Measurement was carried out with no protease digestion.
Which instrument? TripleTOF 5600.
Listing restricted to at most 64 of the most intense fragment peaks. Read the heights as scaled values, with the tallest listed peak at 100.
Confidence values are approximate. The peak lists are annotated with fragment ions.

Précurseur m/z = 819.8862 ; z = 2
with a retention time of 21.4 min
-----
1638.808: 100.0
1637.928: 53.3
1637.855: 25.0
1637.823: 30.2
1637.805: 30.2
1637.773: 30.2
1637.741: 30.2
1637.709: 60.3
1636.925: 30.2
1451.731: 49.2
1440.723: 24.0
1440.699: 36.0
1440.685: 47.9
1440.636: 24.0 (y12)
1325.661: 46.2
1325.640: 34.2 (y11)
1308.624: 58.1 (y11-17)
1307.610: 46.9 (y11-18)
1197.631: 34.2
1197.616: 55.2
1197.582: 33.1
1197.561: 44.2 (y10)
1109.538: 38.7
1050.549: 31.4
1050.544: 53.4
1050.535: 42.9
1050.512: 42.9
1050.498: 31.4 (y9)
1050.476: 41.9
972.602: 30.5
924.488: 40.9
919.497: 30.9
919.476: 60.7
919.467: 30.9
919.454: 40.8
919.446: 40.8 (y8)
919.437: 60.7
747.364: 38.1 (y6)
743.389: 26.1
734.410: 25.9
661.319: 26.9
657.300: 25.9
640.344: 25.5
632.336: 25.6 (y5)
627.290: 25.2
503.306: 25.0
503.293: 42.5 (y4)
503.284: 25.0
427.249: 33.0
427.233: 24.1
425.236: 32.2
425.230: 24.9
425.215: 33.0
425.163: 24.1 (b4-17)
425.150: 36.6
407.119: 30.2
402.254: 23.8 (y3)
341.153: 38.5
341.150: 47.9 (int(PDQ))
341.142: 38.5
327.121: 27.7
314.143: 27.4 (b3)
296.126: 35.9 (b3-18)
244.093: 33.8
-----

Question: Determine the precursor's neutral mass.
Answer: (m/z − 1.00728) × 2 = 1637.758 Da.

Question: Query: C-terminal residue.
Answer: Leucine or isoleucine [L/I].

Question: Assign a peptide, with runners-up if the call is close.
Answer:
1. TPDQFMTADETRNL (0.99)

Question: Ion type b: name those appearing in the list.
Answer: b3.

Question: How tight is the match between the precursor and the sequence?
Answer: The calculated value is m/z 819.8750, and the resulting error is +13.6 ppm.

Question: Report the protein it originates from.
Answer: CD44 antigen (CD44, P16070), residues 720 to 733.